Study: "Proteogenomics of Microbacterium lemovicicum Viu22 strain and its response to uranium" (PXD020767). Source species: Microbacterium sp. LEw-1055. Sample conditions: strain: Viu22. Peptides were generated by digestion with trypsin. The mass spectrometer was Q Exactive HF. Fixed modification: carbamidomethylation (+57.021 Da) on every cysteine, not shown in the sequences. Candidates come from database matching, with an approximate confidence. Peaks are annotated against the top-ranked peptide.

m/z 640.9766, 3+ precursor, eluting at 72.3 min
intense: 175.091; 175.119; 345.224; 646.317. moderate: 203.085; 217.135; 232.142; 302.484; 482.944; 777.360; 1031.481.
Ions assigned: 175.091 = a2; 175.119 = y1; 203.085 = b2; 232.142 = y2; 345.224 = y3; 646.317 = y6; 777.360 = y7; 1031.481 = b9
Sequences that fit:
- AMEESDRVLLMGEDIGR: 90%
Modifications: none
Bonds covered: 7 of 16
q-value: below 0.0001
Neutral mass: 1919.908 Da
Residues whose order the peaks leave open: A1-M2, E3-L9, G12-D14